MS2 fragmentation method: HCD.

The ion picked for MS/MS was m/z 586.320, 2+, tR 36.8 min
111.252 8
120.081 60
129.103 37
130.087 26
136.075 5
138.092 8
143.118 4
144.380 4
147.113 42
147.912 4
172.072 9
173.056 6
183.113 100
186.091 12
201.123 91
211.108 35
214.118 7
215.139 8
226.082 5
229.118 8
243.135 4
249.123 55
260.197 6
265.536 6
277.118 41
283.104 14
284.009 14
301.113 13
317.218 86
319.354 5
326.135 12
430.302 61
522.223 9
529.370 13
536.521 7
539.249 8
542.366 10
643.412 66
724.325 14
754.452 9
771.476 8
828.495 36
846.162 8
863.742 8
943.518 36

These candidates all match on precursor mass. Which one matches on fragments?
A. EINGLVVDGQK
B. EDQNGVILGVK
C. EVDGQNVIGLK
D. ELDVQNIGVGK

Choice C, EVDGQNVIGLK. Matched ions (b and y): 2 for A, 2 for B, 10 for C and 2 for D.

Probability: 99%
Fragment ions:
147.11,y1+
260.20,y2+
317.22,y3+
430.30,y4+
529.37,y5+
643.41,y6+
771.48,y7+
828.50,y8+
943.52,y9+
229.12,b2+
129.10,y1-H2O+
130.09,y1-NH3+
754.45,y7-NH3+
211.11,b2-H2O+
326.14,b3-H2O+
724.33,b7-H2O+
201.12,a2+
173.06,DG internal
214.12,NV internal
301.11,DGQ internal